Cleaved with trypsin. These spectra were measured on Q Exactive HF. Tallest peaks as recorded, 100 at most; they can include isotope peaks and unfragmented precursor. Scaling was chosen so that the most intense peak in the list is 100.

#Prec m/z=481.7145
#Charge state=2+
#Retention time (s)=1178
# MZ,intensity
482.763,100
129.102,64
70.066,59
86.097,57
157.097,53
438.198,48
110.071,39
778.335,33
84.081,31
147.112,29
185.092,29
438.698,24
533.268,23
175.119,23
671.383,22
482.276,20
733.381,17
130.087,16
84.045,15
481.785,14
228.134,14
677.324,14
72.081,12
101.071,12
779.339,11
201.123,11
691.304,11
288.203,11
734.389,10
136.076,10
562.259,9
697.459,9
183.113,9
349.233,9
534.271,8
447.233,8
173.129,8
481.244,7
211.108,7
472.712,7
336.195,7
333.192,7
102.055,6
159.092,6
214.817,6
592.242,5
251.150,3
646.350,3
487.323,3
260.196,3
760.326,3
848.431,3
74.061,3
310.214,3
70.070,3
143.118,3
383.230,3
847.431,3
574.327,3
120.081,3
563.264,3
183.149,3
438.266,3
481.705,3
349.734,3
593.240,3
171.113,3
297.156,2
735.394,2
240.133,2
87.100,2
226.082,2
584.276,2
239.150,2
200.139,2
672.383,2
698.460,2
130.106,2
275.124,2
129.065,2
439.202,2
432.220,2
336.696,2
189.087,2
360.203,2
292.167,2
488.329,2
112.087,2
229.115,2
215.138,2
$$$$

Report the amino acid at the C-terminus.
The residue is lysine (K).

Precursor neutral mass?
A neutral mass of 961.414 Da follows from (m/z − 1.00728) × 2.

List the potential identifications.
- SPSEDNWK 0.99

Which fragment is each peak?
immonium P (70.066); immonium E-H2O (84.045); immonium K-NH3 (84.081); immonium E (102.055); y1-H2O (129.102); y1-NH3 (130.087); y1-H2O M+1 (130.106); y1 (147.112); a2 (157.097); immonium W (159.092); b2 (185.092); y2 (333.192); y7++ (438.198); y7++ M+1 (438.698); y7++ M+2 (439.202); y3 (447.233); precursor-H2O++ (472.712); y4 (562.259); y4 M+1 (563.264); y5 (691.304); y6-H2O (760.326); y6 (778.335); y6 M+1 (779.339)
Apparently also in the isolation window: LNSITQER (2+, m/z 480.76): y1 (175.119); b2 (228.134); y3 (432.220); y4 (533.268); y5 (646.350); y6 (733.381); y7 (847.431)